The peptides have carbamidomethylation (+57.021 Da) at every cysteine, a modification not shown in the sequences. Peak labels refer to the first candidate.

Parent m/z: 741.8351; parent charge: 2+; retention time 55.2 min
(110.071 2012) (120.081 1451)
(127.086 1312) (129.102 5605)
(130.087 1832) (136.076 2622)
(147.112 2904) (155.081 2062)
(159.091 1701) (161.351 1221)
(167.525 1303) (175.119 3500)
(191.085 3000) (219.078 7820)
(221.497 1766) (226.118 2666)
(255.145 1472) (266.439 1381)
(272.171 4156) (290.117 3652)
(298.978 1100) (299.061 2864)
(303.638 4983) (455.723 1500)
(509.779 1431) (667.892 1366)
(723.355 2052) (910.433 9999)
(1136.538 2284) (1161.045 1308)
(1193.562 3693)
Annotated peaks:
y1 +R	175.119
y2 +P	272.171
y7	910.433
y7^2+	455.723
y9 +PE	1136.538
y10 +G	1193.562
b2 +M[+15.9949]A	219.078
b3 +A	290.117
y2-17	255.145
b2-64	155.081
b3-64	226.118
a2	191.085
imm. W	159.091
Interpretation: M[+15.9949]AAGPEPPEWEPR, 99%
Cleavages seen: 6 of 12
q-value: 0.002
Source protein: E3 ubiquitin-protein ligase RNF187 (RNF187, Q5TA31)
Residues: 110-122
Taxon: Homo sapiens

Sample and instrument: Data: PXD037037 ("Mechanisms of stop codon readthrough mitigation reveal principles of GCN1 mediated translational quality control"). The study's record names Caenorhabditis elegans and Homo sapiens. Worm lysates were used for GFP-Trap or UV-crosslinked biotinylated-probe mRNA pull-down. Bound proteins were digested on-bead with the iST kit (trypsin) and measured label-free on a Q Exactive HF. The enzyme used for digestion was trypsin. Spectra were recorded on Q Exactive HF using HCD fragmentation.